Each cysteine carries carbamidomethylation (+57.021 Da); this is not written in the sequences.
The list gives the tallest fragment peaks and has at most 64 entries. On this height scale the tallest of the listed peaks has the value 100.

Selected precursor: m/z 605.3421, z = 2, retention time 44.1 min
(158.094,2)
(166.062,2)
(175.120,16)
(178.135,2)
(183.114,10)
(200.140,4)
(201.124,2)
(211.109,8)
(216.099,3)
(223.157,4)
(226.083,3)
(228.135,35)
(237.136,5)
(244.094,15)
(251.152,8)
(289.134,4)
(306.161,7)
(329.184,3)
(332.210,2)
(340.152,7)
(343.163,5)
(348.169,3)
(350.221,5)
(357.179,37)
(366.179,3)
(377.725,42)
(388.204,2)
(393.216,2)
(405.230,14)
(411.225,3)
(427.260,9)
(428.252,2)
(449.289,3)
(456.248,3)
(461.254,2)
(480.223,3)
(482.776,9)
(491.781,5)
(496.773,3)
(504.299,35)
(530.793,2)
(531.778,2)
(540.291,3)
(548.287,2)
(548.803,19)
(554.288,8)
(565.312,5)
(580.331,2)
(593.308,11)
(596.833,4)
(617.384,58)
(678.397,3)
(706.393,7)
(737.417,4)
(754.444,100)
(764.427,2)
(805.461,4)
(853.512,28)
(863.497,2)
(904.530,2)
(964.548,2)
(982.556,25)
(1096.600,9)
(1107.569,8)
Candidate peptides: {"LNEVHLVVMR": 0.99}
Modified residues: none
Formula: C53H92N16O14S
Monoisotopic mass: 1208.6700 Da
Precursor mass error: -0.3 ppm
Matched intensity: 91%
Cleavages seen: 9 of 9
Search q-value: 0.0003
Neutral mass: 1208.670 Da
Specificity: one end was not made by the enzyme
Labelled peaks:
* 754.444 = y6
* 617.384 = y5
* 377.725 = y6^2
* 357.179 = b3
* 228.135 = b2
* 504.299 = y4
* 853.512 = y7
* 982.556 = y8
* 548.803 = y9^2
* 175.120 = y1
* 244.094 = NE internal
* 405.230 = y3
* 593.308 = b5
* 1096.600 = y9
* 427.260 = y7^2
* 482.776 = y8-H2O^2
* 211.109 = b2-NH3
* 251.152 = HL internal
* 340.152 = b3-NH3
* 306.161 = y2
* 706.393 = b6
* 565.312 = a5
* 237.136 = VH internal
* 491.781 = y8^2
* 343.163 = NEV internal
* 350.221 = VHL internal
* 289.134 = y2-NH3
* 737.417 = y6-NH3
* 200.140 = a2
* 223.157 = HL-CO internal
* 596.833 = prec-NH3^2
* 805.461 = b7
* 449.289 = VHLV internal
* 366.179 = EVH internal
* 540.291 = y9-NH3^2
* 678.397 = a6
* 226.083 = NE-H2O internal
* 456.248 = b4
* 480.223 = NEVH internal
* 216.099 = NE-CO internal
* 348.169 = EVH-H2O internal
* 329.184 = a3
* 964.548 = y8-H2O
* 904.530 = b8
* 158.094 = y1-NH3
* 388.204 = y3-NH3
* 428.252 = a4

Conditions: Protease: trypsin. Tandem mass spectra were obtained on Orbitrap Exploris 480 by means of HCD fragmentation.